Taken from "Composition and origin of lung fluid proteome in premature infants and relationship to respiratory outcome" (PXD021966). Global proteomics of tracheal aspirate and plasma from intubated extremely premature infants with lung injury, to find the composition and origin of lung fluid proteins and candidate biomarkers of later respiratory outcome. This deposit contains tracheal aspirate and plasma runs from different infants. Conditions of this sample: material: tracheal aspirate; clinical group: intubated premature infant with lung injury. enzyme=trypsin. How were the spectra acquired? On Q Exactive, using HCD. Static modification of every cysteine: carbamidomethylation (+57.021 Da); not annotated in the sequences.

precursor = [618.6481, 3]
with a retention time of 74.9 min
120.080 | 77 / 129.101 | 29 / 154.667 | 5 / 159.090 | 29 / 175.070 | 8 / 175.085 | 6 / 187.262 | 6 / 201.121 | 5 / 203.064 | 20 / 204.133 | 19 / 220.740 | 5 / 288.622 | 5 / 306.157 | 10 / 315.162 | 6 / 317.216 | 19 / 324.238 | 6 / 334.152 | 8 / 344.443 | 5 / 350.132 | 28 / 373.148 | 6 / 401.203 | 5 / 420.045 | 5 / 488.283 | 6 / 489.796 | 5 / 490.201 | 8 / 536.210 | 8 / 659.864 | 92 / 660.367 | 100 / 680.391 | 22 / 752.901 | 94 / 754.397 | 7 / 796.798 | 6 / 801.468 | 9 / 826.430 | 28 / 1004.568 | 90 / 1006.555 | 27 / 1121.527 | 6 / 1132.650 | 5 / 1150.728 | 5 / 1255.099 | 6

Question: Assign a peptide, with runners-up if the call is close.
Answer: SDFWGEKPNLSYIIGK (99%)

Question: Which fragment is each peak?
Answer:
120.08  F immonium
129.10  y1-18
159.09  W immonium
175.07  a2
201.12  LS internal
203.06  b2
204.13  y2
306.16  FW-28 internal
315.16  GEK internal
317.22  y3
334.15  FW internal
350.13  b3
373.15  WGE internal
536.21  b4
659.86  y12^2
660.37  y12^2 M+1
680.39  y6
752.90  y13^2
826.43  y14^2
1004.57  y9
1132.65  y10

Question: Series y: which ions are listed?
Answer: y2, y3, y6, y9, y10, y12, y13 and y14.

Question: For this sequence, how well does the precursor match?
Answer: The calculated m/z is 618.6526, so the error is -7.3 ppm.